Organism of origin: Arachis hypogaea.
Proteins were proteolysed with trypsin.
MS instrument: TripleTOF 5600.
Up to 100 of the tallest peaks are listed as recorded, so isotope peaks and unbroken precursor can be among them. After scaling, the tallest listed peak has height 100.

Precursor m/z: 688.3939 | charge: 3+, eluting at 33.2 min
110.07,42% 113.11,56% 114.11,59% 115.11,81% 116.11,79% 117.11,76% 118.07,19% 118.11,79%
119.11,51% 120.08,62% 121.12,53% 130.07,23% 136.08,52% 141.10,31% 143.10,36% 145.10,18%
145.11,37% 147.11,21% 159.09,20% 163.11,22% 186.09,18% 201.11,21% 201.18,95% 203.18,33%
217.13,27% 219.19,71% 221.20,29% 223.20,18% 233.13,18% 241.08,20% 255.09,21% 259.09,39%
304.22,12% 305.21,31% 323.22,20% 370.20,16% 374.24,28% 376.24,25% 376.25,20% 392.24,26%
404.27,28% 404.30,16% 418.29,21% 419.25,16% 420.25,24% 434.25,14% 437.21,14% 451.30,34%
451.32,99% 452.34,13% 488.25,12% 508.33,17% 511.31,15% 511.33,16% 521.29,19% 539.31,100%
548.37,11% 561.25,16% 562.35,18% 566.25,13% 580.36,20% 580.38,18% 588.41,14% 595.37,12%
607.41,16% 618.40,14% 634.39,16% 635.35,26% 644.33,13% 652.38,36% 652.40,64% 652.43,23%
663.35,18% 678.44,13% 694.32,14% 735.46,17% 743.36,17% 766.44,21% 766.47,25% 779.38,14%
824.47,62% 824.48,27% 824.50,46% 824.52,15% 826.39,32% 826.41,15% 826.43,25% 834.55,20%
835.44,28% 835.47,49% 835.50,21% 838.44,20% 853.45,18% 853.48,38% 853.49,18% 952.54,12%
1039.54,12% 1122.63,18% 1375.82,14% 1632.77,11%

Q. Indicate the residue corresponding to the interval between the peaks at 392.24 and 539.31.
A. The spacing comes out at 147.07. That corresponds to phenylalanine (F), residue mass 147.07.

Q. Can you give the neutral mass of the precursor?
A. M = (m/z − 1.00728) × 3 = 2062.160 Da.

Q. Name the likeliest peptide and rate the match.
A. [+304.2054]-SFINSVTSVPFEK[+304.2054], almost certain, 99%

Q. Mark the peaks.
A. 113.11: tag reporter | 114.11: tag reporter | 115.11: tag reporter | 116.11: tag reporter | 117.11: tag reporter | 118.11: tag reporter | 119.11: tag reporter | 121.12: tag reporter | 392.24: b1+ | 451.32: y1+ | 511.31: a2+ | 521.29: b2-H2O+ | 539.31: b2+ | 562.35: y2-H2O+ | 580.36: y2+ | 634.39: b3-H2O+ | 652.40: b3+ | 766.44: b4+ | 824.48: y4+ | 835.47: b5-H2O+ | 853.48: b5+ | 952.54: b6+